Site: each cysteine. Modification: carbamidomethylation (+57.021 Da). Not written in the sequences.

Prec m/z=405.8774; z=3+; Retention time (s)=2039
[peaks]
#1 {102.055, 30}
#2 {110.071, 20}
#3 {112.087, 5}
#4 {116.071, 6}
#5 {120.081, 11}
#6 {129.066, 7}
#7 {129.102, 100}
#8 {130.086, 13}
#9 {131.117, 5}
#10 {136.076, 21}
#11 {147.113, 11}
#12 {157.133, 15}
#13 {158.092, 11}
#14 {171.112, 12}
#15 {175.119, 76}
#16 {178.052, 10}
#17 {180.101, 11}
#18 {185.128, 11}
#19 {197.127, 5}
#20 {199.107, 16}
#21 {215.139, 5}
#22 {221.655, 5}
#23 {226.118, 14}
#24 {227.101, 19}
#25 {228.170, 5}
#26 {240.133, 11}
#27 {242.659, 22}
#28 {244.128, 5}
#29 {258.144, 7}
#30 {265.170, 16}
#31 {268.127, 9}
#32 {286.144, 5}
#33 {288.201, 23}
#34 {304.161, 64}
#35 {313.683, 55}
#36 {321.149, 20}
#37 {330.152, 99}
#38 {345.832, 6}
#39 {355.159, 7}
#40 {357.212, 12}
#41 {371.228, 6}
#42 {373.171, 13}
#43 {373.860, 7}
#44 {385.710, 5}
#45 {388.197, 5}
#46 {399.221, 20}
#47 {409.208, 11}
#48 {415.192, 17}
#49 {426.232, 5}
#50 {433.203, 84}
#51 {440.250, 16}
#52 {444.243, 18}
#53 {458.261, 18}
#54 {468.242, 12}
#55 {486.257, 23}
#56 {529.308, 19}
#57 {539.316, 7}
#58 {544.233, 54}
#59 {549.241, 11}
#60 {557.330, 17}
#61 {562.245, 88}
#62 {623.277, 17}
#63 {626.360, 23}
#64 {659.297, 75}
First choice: VKELSPEEER (fairly confident)
Mods: none | Elemental formula: C51H86N14O20 | Monoisotopic mass: 1214.6143 Da | Share of listed intensity explained: 54% | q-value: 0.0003 | Protein: Glycogenin-2 (GYG2, O15488) | Taxon: Homo sapiens | Measured neutral mass: 1214.610 Da
Explained peaks: 102.055 E immonium; 112.087 R-NH3 immonium; 158.092 y1-NH3+; 175.119 y1+; 199.107 PE-CO internal; 227.101 PE internal; 228.170 b2+; 240.133 KE-H2O internal; 258.144 KE internal; 304.161 y2+; 321.149 y5-H2O++; 330.152 y5++; 357.212 b3+; 371.228 KEL internal; 415.192 y3-H2O+; 433.203 y3+; 458.261 KELS internal; 539.316 b5-H2O+; 544.233 y4-H2O+; 557.330 b5+; 562.245 y4+; 659.297 y5+

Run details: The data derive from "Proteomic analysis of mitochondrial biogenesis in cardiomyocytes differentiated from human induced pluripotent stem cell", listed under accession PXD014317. Species listed for the study: Homo sapiens and Mus musculus. Isolated mitochondria lysed in 4% SDS Tris buffer; 15 µg protein run on SDS-PAGE, whole lane excised, in-gel trypsin digestion, C18 desalting; LC-MS/MS on Q Exactive. The sample: material: iPSC-derived cardiomyocytes; time: day 13 of differentiation; extract: mitochondria-enriched protein extract. Protein cleavage by trypsin. Measurements were performed with Q Exactive as the instrument.